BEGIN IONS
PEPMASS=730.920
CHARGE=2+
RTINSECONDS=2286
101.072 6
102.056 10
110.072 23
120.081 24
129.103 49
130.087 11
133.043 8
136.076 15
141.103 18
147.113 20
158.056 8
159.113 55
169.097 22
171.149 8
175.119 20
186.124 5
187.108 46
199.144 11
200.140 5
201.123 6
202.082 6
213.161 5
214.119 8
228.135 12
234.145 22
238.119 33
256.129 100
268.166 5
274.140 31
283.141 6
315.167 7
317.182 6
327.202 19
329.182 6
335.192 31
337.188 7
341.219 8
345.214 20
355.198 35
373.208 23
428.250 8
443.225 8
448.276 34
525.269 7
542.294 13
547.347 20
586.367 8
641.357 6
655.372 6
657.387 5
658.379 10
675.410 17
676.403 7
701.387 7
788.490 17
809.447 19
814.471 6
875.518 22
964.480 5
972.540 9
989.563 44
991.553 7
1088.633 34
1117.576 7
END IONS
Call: VSSVVNSIQVLTSK, confident
Formula: C63H113N17O22 | Backbone bonds with an ion: 12 of 13 | Protein match: Ribosome-binding protein 1 (RRBP1, Q9P2E9) | Position in protein: 153-166 | Observed mass: 1459.825 Da | Order not fixed by the main ion series: V1-S2
Fragment annotation:
| m/z | ion |
|---|---|
| 256.13 | b3-H2O+ |
| 159.11 | a2+ |
| 129.10 | y1-H2O+ |
| 187.11 | b2+ |
| 989.56 | y9+ |
| 355.20 | b4-H2O+ |
| 1088.63 | y10+ |
| 448.28 | y4+ |
| 335.19 | y3+ |
| 274.14 | b3+ |
| 373.21 | b4+ |
| 875.52 | y8+ |
| 169.10 | b2-H2O+ |
| 234.15 | y2+ |
| 147.11 | y1+ |
| 547.35 | y5+ |
| 345.21 | a4+ |
| 788.49 | y7+ |
| 675.41 | y6+ |
| 228.14 | internal QV |
| 199.14 | internal VV |
| 130.09 | y1-NH3+ |
| 658.38 | y6-NH3+ |
| 972.54 | y9-NH3+ |
| 214.12 | internal VN |
| 443.23 | internal NSIQ |
| 428.25 | internal SIQV |
| 341.22 | internal IQV |
| 171.15 | internal VV-CO |
| 315.17 | internal NSI |
| 317.18 | y3-H2O+ |
| 329.18 | internal SIQ |
| 101.07 | Imm-Q |
| 202.08 | internal NS |
| 201.12 | internal SI |
| 657.39 | y6-H2O+ |
| 186.12 | internal VN-CO |
| 200.14 | internal QV-CO |
| 213.16 | internal VL |

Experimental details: Source organism: Homo sapiens. Conditions of this sample: material: lung tissue; clinical group: lung squamous cell carcinoma tumor; method: label-free LC-MS/MS, Q Exactive, basic reversed-phase fractionation; fraction: bRPLC fraction 01. Fragmentation method: HCD.